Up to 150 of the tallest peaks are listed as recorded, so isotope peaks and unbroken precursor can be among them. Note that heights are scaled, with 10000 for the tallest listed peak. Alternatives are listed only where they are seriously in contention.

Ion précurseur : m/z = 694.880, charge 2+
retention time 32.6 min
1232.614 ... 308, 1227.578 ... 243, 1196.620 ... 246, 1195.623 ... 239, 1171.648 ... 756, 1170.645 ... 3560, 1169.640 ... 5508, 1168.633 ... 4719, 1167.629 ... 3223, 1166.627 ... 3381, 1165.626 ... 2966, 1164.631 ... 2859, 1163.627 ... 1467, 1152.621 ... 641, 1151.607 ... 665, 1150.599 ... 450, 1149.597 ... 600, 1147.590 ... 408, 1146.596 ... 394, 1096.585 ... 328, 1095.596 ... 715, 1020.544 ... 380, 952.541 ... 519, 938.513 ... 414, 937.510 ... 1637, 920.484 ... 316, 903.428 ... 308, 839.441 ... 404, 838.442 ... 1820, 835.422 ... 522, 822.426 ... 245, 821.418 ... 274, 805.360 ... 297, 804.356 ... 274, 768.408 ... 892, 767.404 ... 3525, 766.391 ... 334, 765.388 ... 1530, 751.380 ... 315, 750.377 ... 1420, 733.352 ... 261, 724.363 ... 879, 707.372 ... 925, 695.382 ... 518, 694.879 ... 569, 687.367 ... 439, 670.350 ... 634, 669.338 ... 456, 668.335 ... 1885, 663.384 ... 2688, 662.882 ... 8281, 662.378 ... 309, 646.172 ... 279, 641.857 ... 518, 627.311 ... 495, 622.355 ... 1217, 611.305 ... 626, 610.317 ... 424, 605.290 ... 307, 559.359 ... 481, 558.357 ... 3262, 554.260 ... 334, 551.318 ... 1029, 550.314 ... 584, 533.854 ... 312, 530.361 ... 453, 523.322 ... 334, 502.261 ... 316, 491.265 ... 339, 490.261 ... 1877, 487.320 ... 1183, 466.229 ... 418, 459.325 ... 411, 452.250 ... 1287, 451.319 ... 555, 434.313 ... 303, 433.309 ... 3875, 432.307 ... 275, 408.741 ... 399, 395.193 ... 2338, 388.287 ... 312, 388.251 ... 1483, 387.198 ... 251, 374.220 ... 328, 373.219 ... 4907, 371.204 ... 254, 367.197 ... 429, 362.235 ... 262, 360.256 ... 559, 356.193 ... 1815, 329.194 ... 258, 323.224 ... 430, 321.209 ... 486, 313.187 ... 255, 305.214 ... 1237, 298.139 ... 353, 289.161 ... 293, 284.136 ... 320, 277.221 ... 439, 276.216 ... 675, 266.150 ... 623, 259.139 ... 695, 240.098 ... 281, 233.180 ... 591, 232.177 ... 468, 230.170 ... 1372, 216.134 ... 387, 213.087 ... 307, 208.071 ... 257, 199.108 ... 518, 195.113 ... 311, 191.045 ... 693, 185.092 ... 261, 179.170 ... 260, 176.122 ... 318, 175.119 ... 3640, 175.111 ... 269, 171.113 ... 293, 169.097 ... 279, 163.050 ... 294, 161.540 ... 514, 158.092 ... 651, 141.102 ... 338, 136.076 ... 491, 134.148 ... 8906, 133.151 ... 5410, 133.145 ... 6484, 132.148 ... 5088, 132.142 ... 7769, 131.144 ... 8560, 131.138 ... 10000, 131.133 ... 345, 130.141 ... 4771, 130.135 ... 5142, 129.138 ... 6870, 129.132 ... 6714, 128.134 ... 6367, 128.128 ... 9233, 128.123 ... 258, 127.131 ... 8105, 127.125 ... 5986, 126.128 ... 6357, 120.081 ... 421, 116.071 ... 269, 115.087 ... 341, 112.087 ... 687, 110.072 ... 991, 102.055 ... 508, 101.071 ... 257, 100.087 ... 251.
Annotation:
imm. E	102.055
imm. R-NH3	112.087
reporter ion	126.128
reporter ion	127.125
reporter ion	127.131
reporter ion	128.123
reporter ion	128.128
reporter ion	128.134
reporter ion	129.132
reporter ion	129.138
reporter ion	130.135
reporter ion	130.141
reporter ion	131.133
reporter ion	131.138
reporter ion	131.144
reporter ion	132.142
reporter ion	132.148
reporter ion	133.145
reporter ion	133.151
reporter ion	134.148
y1-NH3	158.092
y1	175.119
y1 isotope	176.122
y2-NH3	259.139
int APP	266.150
int PAE	298.139
intact tag	305.214
y3-NH3	356.193
y3	373.219
y3 isotope	374.220
int PPAE	395.193
b1	452.250
b2-CH4SO	487.320
y4	502.261
a2	523.322
b2	551.318
b3-CH4SO	558.357
b3-CH4SO isotope	559.359
b3	622.355
precursor-CH4SO++	662.882
precursor-CH4SO++ isotope	663.384
y6	670.350
precursor++	694.879
precursor++ isotope	695.382
y7-NH3	750.377
y7-NH3 isotope	751.380
y7	767.404
y7 isotope	768.408
y8-NH3	821.418
y8-NH3 isotope	822.426
y8	838.442
y8 isotope	839.441
y9-NH3	920.484
y9	937.510
y9 isotope	938.513
b7-CH4SO	952.541
b9-H2O	1196.620
Peptide call: (tmtpro)-M(ox)VAPPAEPTR (secure, 99%)
Formula: C54[13C]7H102N14[15N]2O18S
Bonds covered: 7 of 9
Observed mass: 1387.745 Da
Order not shown by the fragments: P5-A6, P8-T9

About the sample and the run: The biological source of the sample is Homo sapiens. Sample conditions: strain: HEK293; material: cells; fraction: 8. Digestion of the proteins employed trypsin. The instrument in this experiment was Q Exactive; ions were fragmented by HCD.